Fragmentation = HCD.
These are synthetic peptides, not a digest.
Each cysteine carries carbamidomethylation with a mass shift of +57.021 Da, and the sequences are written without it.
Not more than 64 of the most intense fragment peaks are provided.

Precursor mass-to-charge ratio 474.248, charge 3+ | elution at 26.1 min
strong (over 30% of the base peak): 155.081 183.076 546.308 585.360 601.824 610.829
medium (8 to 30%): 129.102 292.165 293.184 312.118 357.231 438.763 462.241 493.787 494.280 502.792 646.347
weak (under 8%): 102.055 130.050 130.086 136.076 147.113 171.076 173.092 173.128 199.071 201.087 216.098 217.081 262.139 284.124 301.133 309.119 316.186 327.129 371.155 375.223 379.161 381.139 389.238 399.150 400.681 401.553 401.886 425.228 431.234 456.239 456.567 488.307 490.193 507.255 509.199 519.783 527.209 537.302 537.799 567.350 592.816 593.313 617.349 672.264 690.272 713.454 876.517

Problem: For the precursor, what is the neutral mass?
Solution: Computed: 1419.722 Da. Method: (m/z − 1.00728) × 3.

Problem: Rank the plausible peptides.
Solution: EAESQYKPLLDK (prob. 0.99)

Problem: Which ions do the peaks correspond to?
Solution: a1 (102.06), y1-H2O (129.10), y1-NH3 (130.09), Y immonium (136.08), y1 (147.11), a2 (173.09), b2-H2O (183.08), internal ES-H2O (199.07), b2 (201.09), internal SQ (216.10), internal ES (217.08), y2 (262.14), internal YK (292.17), y5(2+) (293.18), b3-H2O (312.12), y6(2+) (357.23), y3 (375.22), internal SQY (379.16), b4-H2O (399.15), y11(3+) (431.23), y7(2+) (438.76), y4 (488.31), y8-H2O(2+) (493.79), y8-NH3(2+) (494.28), y8(2+) (502.79), internal SQYK (507.26), b5-H2O (527.21), y9-H2O(2+) (537.30), y9-NH3(2+) (537.80), y9(2+) (546.31), y5-H2O (567.35), y5 (585.36), y10-H2O(2+) (601.82), y10(2+) (610.83), y11(2+) (646.35), b6-H2O (690.27), y6 (713.45), y7 (876.52)